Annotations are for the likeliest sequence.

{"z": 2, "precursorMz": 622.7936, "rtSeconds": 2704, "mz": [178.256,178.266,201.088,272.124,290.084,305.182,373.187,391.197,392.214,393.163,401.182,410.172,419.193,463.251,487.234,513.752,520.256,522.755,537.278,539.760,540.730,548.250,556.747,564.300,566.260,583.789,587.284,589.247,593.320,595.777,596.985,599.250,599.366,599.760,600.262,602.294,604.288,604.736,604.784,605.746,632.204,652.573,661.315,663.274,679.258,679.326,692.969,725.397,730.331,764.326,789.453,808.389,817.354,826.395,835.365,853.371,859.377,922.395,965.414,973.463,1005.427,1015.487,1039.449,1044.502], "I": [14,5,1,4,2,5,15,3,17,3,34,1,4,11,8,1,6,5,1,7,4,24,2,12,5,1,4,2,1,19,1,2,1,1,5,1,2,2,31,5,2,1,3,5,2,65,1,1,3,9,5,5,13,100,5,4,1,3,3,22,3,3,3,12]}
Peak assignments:
ion	m/z
y3 +TGK	305.18
y4 +S	392.21
y5 +A	463.25
y6 +T	564.30
y7 +D	679.33
y8 +F	826.40
y9 +F	973.46
y9++	487.23
y10 +A	1044.50
y10++	522.76
b2 +EA	201.09
b3 +A	272.12
b4 +F	419.19
b5 +F	566.26
b8 +DTA	853.37
y7-H2O	661.32
y8-H2O	808.39
y10-H2O++	513.75
b4-H2O	401.18
b5-H2O	548.25
b6-H2O	663.27
b7-H2O	764.33
b8-H2O	835.37
b9-H2O	922.40
a4	391.20
int. FFD	410.17
Proposed peptides:
1. EAAFFDTASTGK (prob. 0.99)
Mods: none
Formula: C55H81N13O20
Precursor mass error: +0.5 ppm
Explained intensity: 67%
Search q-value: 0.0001
Protein: Fibrinogen alpha chain (FGA, P02671)
Taxon: Homo sapiens
Neutral mass: 1243.573 Da
Order not shown by the fragments: E1-A2, T10-K12

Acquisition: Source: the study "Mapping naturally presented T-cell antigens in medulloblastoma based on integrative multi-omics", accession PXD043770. Sample species: Homo sapiens. Experimental condition: material: brain tumor tissue; clinical group: medulloblastoma; extract: HLA class I immunoprecipitation (W6/32). Measurement was carried out with no protease digestion. The measurements used Orbitrap Fusion Lumos as the mass spectrometer and CID for fragmentation.